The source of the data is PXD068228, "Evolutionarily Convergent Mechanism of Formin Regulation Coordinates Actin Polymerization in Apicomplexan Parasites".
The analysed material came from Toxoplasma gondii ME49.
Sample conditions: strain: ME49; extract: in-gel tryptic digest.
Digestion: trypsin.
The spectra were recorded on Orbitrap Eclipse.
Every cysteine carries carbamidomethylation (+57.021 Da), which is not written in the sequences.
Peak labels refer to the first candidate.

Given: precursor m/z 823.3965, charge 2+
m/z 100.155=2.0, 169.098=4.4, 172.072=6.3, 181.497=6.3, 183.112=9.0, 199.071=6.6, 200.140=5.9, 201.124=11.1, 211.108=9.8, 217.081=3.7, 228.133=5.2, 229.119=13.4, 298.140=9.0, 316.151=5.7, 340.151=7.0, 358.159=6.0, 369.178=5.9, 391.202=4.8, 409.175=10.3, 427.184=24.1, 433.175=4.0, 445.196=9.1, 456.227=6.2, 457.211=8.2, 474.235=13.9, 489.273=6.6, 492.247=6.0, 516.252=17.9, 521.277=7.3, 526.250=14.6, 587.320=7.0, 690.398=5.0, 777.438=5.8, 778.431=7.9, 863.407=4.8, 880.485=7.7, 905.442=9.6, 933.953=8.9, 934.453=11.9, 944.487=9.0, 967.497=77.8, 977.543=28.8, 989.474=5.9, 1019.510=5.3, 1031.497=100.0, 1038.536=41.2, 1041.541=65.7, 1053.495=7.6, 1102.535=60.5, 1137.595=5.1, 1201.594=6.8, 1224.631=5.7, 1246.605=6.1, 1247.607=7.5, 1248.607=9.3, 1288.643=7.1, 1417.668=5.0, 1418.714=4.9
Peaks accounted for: a2 = 201.124, b2-H2O = 211.108, b2 = 229.119, internal-VES-H2O = 298.140, internal-VES = 316.151, b3-H2O = 340.151, b3 = 358.159, b4-H2O = 427.184, b4 = 445.196, y9 2+ = 516.252, b5-H2O = 526.250, y7 = 863.407, y8 = 934.453, y9-CH4SO = 967.497, y9 = 1031.497, y10-CH4SO = 1038.536, y10 = 1102.535, y11 = 1201.594, y12-CH4SO = 1224.631, y12 = 1288.643, y13 = 1417.668
Putative peptide: EVESVAPANVM[+15.9949]EQAR
Probability: 99%
Modifications: oxidation on M11
Explained intensity: 58%
Bond coverage: 7 of 14
Residues whose order the peaks leave open: E1-V2, N9-R15